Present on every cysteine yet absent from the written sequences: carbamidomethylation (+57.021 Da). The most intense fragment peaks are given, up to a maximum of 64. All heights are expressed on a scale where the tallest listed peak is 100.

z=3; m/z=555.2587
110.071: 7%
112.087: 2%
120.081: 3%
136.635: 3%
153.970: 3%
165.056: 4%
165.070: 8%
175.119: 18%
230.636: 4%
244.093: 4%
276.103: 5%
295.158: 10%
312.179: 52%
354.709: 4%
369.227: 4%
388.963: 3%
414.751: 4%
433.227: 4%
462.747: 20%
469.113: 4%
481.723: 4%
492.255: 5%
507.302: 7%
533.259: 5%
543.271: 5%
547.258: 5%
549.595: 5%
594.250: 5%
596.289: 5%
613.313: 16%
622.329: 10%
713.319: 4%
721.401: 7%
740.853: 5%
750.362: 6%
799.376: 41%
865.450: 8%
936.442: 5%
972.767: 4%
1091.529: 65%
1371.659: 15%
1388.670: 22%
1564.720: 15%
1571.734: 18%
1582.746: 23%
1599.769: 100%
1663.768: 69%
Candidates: {"M[Oxidation]QAQWEREERER": "good"}
Matched intensity: 22%
Backbone bonds with an ion: 4 of 11
Protein: Scaffold attachment factor B1 (SAFB, Q15424)
Location: 633-644
Species: Homo sapiens
Annotation:
110.071: 7% = ?
112.087: 2% = imm. R-17
120.081: 3% = ?
136.635: 3% = ?
153.970: 3% = ?
165.056: 4% = ?
165.070: 8% = ?
175.119: 18% = y1
230.636: 4% = y3(2+)
244.093: 4% = ?
276.103: 5% = b2
295.158: 10% = y4(2+)
312.179: 52% = ?
354.709: 4% = ?
369.227: 4% = ?
388.963: 3% = ?
414.751: 4% = ?
433.227: 4% = ?
462.747: 20% = ?
469.113: 4% = ?
481.723: 4% = ?
492.255: 5% = ?
507.302: 7% = ?
533.259: 5% = ?
543.271: 5% = ?
547.258: 5% = ?
549.595: 5% = ?
594.250: 5% = b9-17(2+)
596.289: 5% = ?
613.313: 16% = ?
622.329: 10% = ?
713.319: 4% = ?
721.401: 7% = ?
740.853: 5% = ?
750.362: 6% = y11-17(2+)
799.376: 41% = ?
865.450: 8% = ?
936.442: 5% = ?
972.767: 4% = ?
1091.529: 65% = ?
1371.659: 15% = ?
1388.670: 22% = y10
1564.720: 15% = ?
1571.734: 18% = ?
1582.746: 23% = ?
1599.769: 100% = ?
1663.768: 69% = p

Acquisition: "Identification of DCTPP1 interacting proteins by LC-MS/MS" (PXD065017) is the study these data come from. Sample from Homo sapiens. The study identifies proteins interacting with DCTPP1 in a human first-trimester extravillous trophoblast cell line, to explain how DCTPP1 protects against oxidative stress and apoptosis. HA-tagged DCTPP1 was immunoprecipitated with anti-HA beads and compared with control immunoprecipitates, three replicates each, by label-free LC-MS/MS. Sample conditions: strain: HTR-8/SVneo; material: cell lysate; treatment: anti-HA immunoprecipitation; extract: anti-HA immunoprecipitate, in-gel tryptic digest. Proteins were cut into peptides with trypsin. Spectra were acquired on Orbitrap Eclipse. Fragment m/z values are singly charged equivalents where a charge could be assigned, and as recorded otherwise.